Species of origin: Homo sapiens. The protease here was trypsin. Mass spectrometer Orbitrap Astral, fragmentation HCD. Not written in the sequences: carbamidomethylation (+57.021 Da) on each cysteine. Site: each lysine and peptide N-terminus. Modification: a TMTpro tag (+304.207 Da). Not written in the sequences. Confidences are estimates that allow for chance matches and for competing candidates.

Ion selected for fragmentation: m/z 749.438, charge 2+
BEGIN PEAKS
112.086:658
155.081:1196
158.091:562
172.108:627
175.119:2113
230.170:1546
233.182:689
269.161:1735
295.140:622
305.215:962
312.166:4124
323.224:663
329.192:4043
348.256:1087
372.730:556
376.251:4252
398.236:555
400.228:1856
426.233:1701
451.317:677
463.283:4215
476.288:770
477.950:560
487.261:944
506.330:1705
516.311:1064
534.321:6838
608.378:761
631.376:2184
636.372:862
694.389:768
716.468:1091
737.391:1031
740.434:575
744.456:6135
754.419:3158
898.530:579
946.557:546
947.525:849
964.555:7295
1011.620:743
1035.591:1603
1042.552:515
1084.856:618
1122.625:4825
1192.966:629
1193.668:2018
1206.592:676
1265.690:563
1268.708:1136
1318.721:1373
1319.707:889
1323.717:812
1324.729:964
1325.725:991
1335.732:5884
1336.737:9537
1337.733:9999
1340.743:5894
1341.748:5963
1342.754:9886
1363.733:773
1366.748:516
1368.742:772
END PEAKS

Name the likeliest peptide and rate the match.
* ASAPLPGLSAPGR (secure, 99%)

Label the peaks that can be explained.
112.086 = immonium R-NH3 | 155.081 = internal PG | 158.091 = y_1-NH3 | 175.119 = y_1 | 305.215 = intact tag | 312.166 = y_3-NH3 | 329.192 = y_3 | 348.256 = a_1 | 376.251 = b_1 | 400.228 = y_4 | 426.233 = internal PGLSA | 463.283 = b_2 | 487.261 = y_5 | 506.330 = a_3 | 516.311 = b_3-H2O | 534.321 = b_3 | 631.376 = b_4 | 737.391 = y_8-NH3 | 740.434 = precursor-H2O++ | 744.456 = b_5 | 754.419 = y_8 | 898.530 = b_7 | 947.525 = y_10-NH3 | 964.555 = y_10 | 1011.620 = b_8 | 1035.591 = y_11 | 1122.625 = y_12

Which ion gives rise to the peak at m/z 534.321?
Ion b_3 is the peak at m/z 534.321: the first 3 residues (ASA), charge 1+.

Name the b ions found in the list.
b1, b2, b3, b4, b5, b7 and b8.